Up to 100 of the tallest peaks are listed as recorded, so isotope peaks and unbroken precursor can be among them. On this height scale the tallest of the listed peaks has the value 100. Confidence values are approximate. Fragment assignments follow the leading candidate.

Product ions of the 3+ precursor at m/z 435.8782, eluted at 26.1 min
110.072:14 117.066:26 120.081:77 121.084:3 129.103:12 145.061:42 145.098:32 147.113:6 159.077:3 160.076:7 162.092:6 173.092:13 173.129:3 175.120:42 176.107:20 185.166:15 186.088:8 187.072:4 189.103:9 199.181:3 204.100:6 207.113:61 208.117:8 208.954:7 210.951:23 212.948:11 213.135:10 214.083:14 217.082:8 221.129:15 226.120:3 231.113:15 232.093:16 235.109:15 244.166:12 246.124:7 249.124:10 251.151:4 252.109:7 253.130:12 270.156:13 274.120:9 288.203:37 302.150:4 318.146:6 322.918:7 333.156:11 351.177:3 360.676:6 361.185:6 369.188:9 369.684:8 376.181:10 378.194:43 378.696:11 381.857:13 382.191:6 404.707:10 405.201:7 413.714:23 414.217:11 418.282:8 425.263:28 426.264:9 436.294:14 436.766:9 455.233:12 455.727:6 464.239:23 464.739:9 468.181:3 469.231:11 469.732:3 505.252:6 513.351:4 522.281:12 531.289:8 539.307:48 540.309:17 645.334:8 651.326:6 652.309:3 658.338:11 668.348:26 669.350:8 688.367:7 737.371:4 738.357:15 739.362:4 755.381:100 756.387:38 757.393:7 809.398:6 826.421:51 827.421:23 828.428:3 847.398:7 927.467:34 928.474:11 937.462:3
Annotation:
110.072 → immonium H
117.066 → a2
120.081 → immonium F
121.084 → immonium F M+1
145.061 → b2
145.098 → internal TA-CO
159.077 → internal AS
173.092 → internal TA
175.120 → y1
204.100 → a3
207.113 → internal SF-CO
208.117 → internal SF-CO M+1
213.135 → y3 2+
214.083 → b3-H2O
217.082 → internal SE
221.129 → internal FT-CO
231.113 → internal FT-H2O
232.093 → b3
235.109 → internal SF
249.124 → internal FT
251.151 → internal HL
252.109 → internal NH
270.156 → y4 2+
288.203 → y2
369.188 → y6-H2O 2+
369.684 → y6-NH3 2+
378.194 → y6 2+
378.696 → y6 2+ M+1
404.707 → y7-H2O 2+
405.201 → y7-NH3 2+
413.714 → y7 2+
414.217 → y7 2+ M+1
425.263 → y3
426.264 → y3 M+1
455.233 → y8-H2O 2+
455.727 → y8-NH3 2+
464.239 → y8 2+
464.739 → y8 2+ M+1
468.181 → internal SENH
522.281 → y4-NH3
539.307 → y4
540.309 → y4 M+1
651.326 → y5-NH3
668.348 → y5
669.350 → y5 M+1
737.371 → y6-H2O
738.357 → y6-NH3
739.362 → y6-NH3 M+1
755.381 → y6
756.387 → y6 M+1
757.393 → y6 M+2
809.398 → y7-NH3
826.421 → y7
827.421 → y7 M+1
828.428 → y7 M+2
927.467 → y8
928.474 → y8 M+1
What it could be:
1. SGSFTASENHLR, probability 99%
PTMs: none | Mass error: +1.4 ppm | Intensity explained: 76% | Backbone bonds with an ion: 10 of 11 | Taxon: Homo sapiens | Observed mass: 1304.613 Da | Stretches of unproven order: S1-G2

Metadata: The sample derives from Homo sapiens. These are HCD spectra.